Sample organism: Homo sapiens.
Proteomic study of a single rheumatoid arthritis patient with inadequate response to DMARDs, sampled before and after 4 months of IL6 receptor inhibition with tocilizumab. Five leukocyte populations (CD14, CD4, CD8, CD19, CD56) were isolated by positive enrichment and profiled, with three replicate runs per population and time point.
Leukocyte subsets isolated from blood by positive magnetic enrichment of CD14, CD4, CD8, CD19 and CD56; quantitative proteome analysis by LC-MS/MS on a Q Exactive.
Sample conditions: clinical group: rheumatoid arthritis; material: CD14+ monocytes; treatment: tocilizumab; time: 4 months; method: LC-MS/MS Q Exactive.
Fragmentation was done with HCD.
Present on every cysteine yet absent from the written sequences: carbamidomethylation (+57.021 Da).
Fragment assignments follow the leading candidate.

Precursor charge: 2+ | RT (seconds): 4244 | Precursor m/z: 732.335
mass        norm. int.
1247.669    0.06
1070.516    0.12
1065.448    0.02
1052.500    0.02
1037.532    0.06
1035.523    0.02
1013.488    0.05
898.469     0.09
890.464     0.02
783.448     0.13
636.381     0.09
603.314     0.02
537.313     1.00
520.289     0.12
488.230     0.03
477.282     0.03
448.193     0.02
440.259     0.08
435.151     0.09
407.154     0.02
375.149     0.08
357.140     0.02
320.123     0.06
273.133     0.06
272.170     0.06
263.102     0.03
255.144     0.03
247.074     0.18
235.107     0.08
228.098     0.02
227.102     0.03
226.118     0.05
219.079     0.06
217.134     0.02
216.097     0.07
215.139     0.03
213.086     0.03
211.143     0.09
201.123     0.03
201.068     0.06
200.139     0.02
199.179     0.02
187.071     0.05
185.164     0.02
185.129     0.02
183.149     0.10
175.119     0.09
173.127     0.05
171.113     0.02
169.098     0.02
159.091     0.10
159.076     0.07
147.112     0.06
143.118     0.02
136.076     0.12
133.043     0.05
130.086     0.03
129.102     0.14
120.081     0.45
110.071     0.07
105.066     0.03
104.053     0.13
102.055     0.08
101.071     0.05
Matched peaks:
175.12  y1
272.17  y2
440.26  y4
537.31  y5
636.38  y6
783.45  y7
898.47  y8
1013.49  y9
1070.52  y10
247.07  b2
255.14  y2-17
520.29  y5-17
1052.50  y10-18
219.08  a2
169.10  int PA
235.11  int DF-28
263.10  int DF
320.12  int DFG
435.15  int DFGN(deam)
104.05  imm(M)
120.08  imm(F)
Ranking: {"MDFGN(deam)DFVPPAPR": "99%"}
Mods: deamidation on N5 | Intensity explained: 60% | Bond coverage: 10 of 12 | Protein: Reticulon-4 (RTN4, Q9NQC3) | Position in protein: 79-91 | Protein's organism: Homo sapiens